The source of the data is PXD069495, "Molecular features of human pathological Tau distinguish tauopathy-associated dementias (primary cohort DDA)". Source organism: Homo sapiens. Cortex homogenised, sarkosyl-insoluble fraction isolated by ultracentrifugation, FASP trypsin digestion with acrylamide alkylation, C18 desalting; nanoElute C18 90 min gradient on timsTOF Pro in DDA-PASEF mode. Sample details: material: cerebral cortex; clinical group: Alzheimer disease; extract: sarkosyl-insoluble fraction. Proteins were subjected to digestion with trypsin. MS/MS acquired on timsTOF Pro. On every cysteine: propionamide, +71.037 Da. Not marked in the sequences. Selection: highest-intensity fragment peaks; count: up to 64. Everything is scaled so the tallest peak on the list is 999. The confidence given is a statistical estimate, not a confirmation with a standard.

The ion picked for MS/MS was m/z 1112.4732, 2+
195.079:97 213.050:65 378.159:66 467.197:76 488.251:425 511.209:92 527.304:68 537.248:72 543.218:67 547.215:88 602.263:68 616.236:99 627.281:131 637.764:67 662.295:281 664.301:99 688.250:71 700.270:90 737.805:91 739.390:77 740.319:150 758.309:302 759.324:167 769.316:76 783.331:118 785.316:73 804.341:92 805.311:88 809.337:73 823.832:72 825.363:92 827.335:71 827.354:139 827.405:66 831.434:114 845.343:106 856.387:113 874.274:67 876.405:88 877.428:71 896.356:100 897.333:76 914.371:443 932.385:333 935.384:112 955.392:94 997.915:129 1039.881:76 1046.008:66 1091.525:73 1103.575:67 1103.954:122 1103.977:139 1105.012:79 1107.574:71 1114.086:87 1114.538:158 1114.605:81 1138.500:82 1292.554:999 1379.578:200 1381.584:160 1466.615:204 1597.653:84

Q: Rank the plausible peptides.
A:
1. TQSFYMSSPGPSEYCPSER: 0.99

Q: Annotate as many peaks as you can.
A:
488.251 → y4
627.281 → b5
662.295 → y5
740.319 → b6-H2O
758.309 → b6
825.363 → y6
827.335 → b7-H2O
845.343 → b7
914.371 → b8-H2O
932.385 → b8
997.915 → y17²⁺
1103.954 → precursor-NH3²⁺
1138.500 → y9
1292.554 → y11
1379.578 → y12
1381.584 → b13-H2O
1466.615 → y13
1597.653 → y14

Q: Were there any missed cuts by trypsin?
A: Missed cleavages: none.

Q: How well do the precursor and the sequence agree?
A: Calculation gives m/z 1112.4697, hence an error of +3.1 ppm.